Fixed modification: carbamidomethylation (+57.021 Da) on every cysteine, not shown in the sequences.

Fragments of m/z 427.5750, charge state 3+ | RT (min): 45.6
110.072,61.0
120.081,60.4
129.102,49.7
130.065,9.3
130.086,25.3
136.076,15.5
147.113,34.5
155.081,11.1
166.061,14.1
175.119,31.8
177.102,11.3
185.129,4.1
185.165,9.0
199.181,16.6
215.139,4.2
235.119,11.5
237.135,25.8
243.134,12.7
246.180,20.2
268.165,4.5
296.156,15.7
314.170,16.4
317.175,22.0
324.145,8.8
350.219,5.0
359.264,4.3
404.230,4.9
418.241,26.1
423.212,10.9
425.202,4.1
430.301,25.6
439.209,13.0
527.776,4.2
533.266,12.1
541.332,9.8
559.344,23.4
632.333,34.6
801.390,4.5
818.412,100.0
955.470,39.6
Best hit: LLVHWVDKDR [99%]
Mods: none
Elemental formula: C59H93N17O15
Precursor error: -0.4 ppm
Protein match: thioredoxin-disulfide reductase (NADPH) (Trxr-1, A0A7M6W8H4)
Order taken from the database: K8-D9
Fragment assignments: 175.119 is y1; 418.241 is y3; 533.266 is y4; 632.333 is y5; 818.412 is y6; 955.470 is y7; 527.776 is y8²⁺; 801.390 is y6-NH3; 199.181 is a2; 237.135 is internal VH; 324.145 is internal HW; 350.219 is internal LVH; 423.212 is internal VHW; 110.072 is immonium H

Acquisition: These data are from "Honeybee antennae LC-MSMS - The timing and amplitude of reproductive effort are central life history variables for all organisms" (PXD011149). This one is from Apis mellifera. Protease used: trypsin. The mass spectrometer was Q Exactive.